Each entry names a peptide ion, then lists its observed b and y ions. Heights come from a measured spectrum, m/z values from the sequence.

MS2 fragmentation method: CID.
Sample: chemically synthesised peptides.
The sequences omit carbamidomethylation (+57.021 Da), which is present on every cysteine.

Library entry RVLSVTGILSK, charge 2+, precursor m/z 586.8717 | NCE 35
234.145 354 y2
256.177 12 b2
347.229 302 y3
357.219 24 b7++
359.229 3 y7++
369.261 38 b3
413.761 69 b8++
456.293 49 b4
459.287 4 y9++
460.313 36 y4
470.303 40 b9++
513.819 90 b10++
517.334 103 y5
555.361 128 b5
618.382 101 y6
656.409 102 b6
713.430 445 b7
717.451 14 y7
804.483 38 y8
826.515 999 b8
917.567 41 y9
939.599 897 b9
1016.635 64 y10
1026.631 385 b10

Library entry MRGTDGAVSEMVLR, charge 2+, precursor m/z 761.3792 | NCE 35
288.149 49 b2
288.203 49 y2
345.155 6 b7++
345.170 6 b3
387.271 15 y3
394.690 5 b8++
417.231 1 y7++
438.206 5 b9++
446.218 13 b4
452.750 5 y8++
481.260 3 y9++
518.312 167 y4
561.245 877 b5
589.298 9 y11++
617.781 6 b12++
617.808 6 y12++
618.266 27 b6
647.354 29 y5
674.323 15 b13++
689.304 42 b7
695.859 19 y13++
734.387 98 y6
788.372 45 b8
833.455 49 y7
875.404 11 b9
904.492 24 y8
961.514 999 y9
1004.447 123 b10
1076.541 34 y10
1135.487 44 b11
1177.588 18 y11
1234.555 180 b12
1234.610 180 y12
1347.640 68 b13
1390.711 1 y13

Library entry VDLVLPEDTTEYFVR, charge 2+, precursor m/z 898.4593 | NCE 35
274.187 7 y2
328.187 133 b3
421.256 23 y3
427.255 74 b4
458.232 2 y7++
515.746 1 y8++
540.339 225 b5
580.267 3 y9++
584.319 32 y4
628.793 37 y10++
637.392 7 b6
685.335 114 y11++
713.362 15 y5
734.870 21 y12++
766.435 25 b7
791.412 40 y13++
814.409 22 y6
881.461 85 b8
915.457 18 y7
982.509 10 b9
1030.484 22 y8
1083.557 9 b10
1159.527 20 y9
1212.599 24 b11
1256.579 999 y10
1369.663 173 y11
1375.663 20 b12
1468.732 16 y12
1522.731 10 b13
1621.800 11 b14

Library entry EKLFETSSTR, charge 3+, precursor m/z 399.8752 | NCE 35
175.119 94 y1
182.103 44 y3++
186.118 50 b3++
225.619 371 y4++
258.145 99 b2
276.143 679 y5++
276.167 679 y2
324.174 135 b5++
340.664 33 y6++
363.199 779 y3
371.229 86 b3
374.697 152 b6++
414.198 105 y7++
418.213 97 b7++
450.231 999 y4
461.729 75 b8++
512.253 87 b9++
518.297 46 b4
534.788 114 y9++
551.278 469 y5
647.340 80 b5
680.321 8 y6
748.388 34 b6
835.420 6 b7

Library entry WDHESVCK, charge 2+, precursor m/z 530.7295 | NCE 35
247.126 1 y4++
302.114 47 b2
307.143 96 y2
377.661 5 b6++
380.176 999 y6++
406.212 26 y3
437.690 100 y7++
439.172 77 b3
493.244 164 y4
568.215 61 b4
622.286 211 y5
655.247 19 b5
754.315 63 b6
759.345 270 y6
874.372 95 y7
914.346 87 b7

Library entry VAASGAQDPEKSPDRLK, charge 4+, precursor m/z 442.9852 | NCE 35
130.602 1 y2++
139.438 1 y3+++
147.113 1 y1
171.113 60 b2
208.653 4 y3++
210.131 1 y5+++
242.150 10 b3
260.197 1 y2
281.840 3 y7+++
314.692 7 y5++
329.182 5 b4
357.205 25 y9+++
358.208 4 y6++
386.203 3 b5
416.298 2 y3
422.256 5 y7++
457.241 3 b6
461.912 9 y12+++
480.920 83 y13+++
486.777 1 y8++
509.930 182 y14+++
527.762 59 b11++
531.325 2 y4
533.609 999 y15+++
535.304 60 y9++
541.609 2 b16+++
571.278 1 b12++
585.299 1 b7
592.817 23 y10++
628.378 4 y5
656.846 14 y11++
677.318 2 b14++
692.365 8 y12++
700.326 4 b8
715.410 1 y6
720.876 56 y13++
755.368 1 b15++
764.392 28 y14++
843.505 1 y7
926.421 1 b10
972.547 1 y8
1054.516 1 b11
1069.600 1 y9
1184.627 1 y10

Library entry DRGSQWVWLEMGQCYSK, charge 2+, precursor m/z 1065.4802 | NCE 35
397.208 36 y3
416.189 19 b4
508.241 21 b8++
544.247 97 b5
557.239 135 y4
558.247 50 y9++
564.783 37 b9++
629.304 8 b10++
685.297 34 y5
694.824 28 b11++
723.335 26 b12++
730.327 177 b6
742.319 221 y6
787.364 17 b13++
793.860 5 y12++
829.395 775 b7
867.380 53 b14++
873.359 629 y7
901.405 30 y14++
929.916 91 y15++
948.911 31 b15++
992.427 52 b16++
1002.402 471 y8
1007.967 849 y16++
1015.474 627 b8
1115.486 406 y9
1128.558 531 b9
1257.601 744 b10
1301.565 999 y10
1388.642 305 b11
1400.634 125 y11
1445.663 153 b12
1573.722 204 b13
1586.713 113 y12
1714.772 34 y13
1733.752 78 b14
1858.825 23 y15
1896.816 149 b15

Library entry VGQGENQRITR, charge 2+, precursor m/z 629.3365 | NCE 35
276.167 267 y2
285.156 81 b3
337.209 68 y5++
342.177 47 b4
389.251 398 y3
394.230 999 y6++
435.215 49 b8++
458.752 51 y7++
471.220 112 b5
487.262 151 y8++
491.757 6 b9++
545.352 171 y4
551.292 326 y9++
579.802 234 y10++
585.263 154 b6
673.410 60 y5
713.321 51 b7
787.453 233 y6
869.422 331 b8
916.496 31 y7
973.517 65 y8
982.506 283 b9
1083.554 725 b10
1101.576 382 y9

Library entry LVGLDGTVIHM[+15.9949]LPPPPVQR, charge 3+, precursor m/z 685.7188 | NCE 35
213.160 31 b2
250.153 3 y4++
270.181 31 b3
298.679 40 y5++
303.178 4 y2
347.206 49 y6++
383.265 30 b4
395.732 443 y7++
402.246 4 y3
452.274 11 y8++
498.292 45 b5
499.299 46 y4
503.290 12 b10++
555.314 40 b6
576.808 157 b11++
594.321 62 y10++
596.352 106 y5
633.350 649 b12++
656.361 33 b7
693.404 131 y6
700.398 22 y12++
730.403 22 b14++
750.921 23 y13++
755.430 14 b8
779.432 174 y14++
790.457 581 y7
827.455 19 b16++
836.946 378 y15++
868.514 11 b9
893.488 56 y16++
903.541 33 y8
921.998 999 y17++
941.019 28 b18++
971.533 34 y18++
1005.573 6 b10
1050.576 6 y9
1152.608 18 b11
1187.635 7 y10
1265.692 145 b12
1500.836 1 y13

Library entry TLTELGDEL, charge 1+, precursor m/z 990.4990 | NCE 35
316.187 8 b3
433.193 24 y4
445.229 63 b4
546.277 339 y5
558.313 201 b5
615.335 69 b6
675.320 120 y6
730.362 448 b7
776.367 357 y7
859.404 999 b8